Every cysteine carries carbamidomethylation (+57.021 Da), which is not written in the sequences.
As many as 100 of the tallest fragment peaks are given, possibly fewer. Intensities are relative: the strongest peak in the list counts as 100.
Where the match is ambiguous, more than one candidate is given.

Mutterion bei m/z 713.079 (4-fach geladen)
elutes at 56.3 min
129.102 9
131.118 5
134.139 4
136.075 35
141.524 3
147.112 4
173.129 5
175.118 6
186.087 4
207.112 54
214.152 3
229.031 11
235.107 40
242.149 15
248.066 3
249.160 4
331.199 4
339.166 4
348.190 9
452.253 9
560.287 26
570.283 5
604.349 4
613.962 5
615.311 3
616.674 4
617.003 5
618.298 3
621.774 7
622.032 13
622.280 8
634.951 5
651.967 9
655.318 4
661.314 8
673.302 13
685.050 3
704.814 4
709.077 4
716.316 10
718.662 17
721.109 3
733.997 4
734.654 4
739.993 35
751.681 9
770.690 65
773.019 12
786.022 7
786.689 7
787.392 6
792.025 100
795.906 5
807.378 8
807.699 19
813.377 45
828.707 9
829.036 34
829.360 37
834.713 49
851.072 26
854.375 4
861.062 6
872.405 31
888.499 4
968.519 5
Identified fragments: 175.118 = y1 +R, 452.253 = y8^2+, 560.287 = y10^2+ +SE, 661.314 = y12^2+ +SD, 634.951 = y16^3+, 673.302 = y17^3+ +D, 716.316 = y18^3+ +E, 739.993 = y19^3+ +A, 773.019 = y20^3+ +V, 792.025 = y21^3+ +G, 834.713 = y22^3+ +Q, 872.405 = y23^3+ +L, 235.107 = b2 +AY, 348.190 = b3 +L, 787.392 = y7-NH3, 807.378 = y14-H2O^2+, 615.311 = b6-NH3, 207.112 = a2, 186.087 = internal-QG, 214.152 = internal-LQ-CO, 242.149 = internal-LQ, 136.075 = imm Y
Possible peptides:
1. AYLQGVAEDRDYM[Oxidation]SDSEVSSTRPTR | 99%
Formula: C117H185N35O46S; Calculated monoisotopic mass: 2848.2934 Da; Intensity explained: 52%; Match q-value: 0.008; Precursor neutral mass: 2848.287 Da; Order not shown by the fragments: A1-Y2, R10-M13, S14-D15, S16-E17, V18-T24

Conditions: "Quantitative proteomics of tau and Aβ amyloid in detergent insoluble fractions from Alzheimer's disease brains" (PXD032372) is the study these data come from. Sample origin: Homo sapiens. Sarkosyl-insoluble pellets from frontal cortex of Alzheimer's disease brains were analysed by quantitative proteomics to measure amyloid-beta and tau peptides and their modifications. All runs are from AD brains; there is no control group. The sample: material: frontal cortex; clinical group: Alzheimer's disease. Proteins were digested with trypsin. For these measurements the instrument was Orbitrap Eclipse and fragmentation was done by HCD.